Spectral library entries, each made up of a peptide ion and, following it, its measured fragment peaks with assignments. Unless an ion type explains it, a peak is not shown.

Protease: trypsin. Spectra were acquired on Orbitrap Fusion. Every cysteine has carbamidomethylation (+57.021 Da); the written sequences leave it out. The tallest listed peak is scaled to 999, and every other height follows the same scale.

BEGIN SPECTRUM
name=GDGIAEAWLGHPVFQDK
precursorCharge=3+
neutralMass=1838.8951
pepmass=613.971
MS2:
    733.381/999 [y6]
    159.091/416 [imm W]
    201.086/408 [int(AE)]
    173.055/366 [b2]
    927.467/364 [y8]
    1040.557/288 [y9]
    230.076/284 [b3]
    537.266/270 [y4]
    272.123/246 [int(AEA)]
    173.091/145 [int(AE-CO)]
    262.140/119 [y2]
    244.092/113 [int(QD)]
    258.123/102 [int(AW)]
    387.163/99 [int(EAW)]
    636.323/98 [y5]
    197.128/92 [int(PV)]
    171.111/91 [int(GI)]
    373.171/80 [y3-NH3]
    187.086/78 [y3-NH3++]
    390.197/76 [y3]
    169.133/73 [int(PV-CO)]
END SPECTRUM
Match confidence: firm, 99%

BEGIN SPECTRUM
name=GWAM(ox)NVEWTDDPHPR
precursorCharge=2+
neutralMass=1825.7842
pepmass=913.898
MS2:
    506.283/999 [y4]
    1152.507/239 [y9]
    272.171/189 [y2]
    315.143/144 [b3]
    1023.464/132 [y8]
    837.389/109 [y7]
    244.108/101 [b2]
    1365.621/99 [y11]
    175.119/98 [y1]
    621.305/86 [y5]
    333.122/63 [int(AM(ox)N)]
    658.269/57 [b6-NH3]
    559.196/56 [b5-NH3]
    1134.505/47 [y9-H2O]
    462.179/33 [b4]
    159.091/31 [imm W]
    1251.564/31 [y10]
    611.292/31 [b6-CH4SO]
    216.113/29 [a2]
    262.085/29 [int(M(ox)N)]
END SPECTRUM
Match confidence: firm, 99%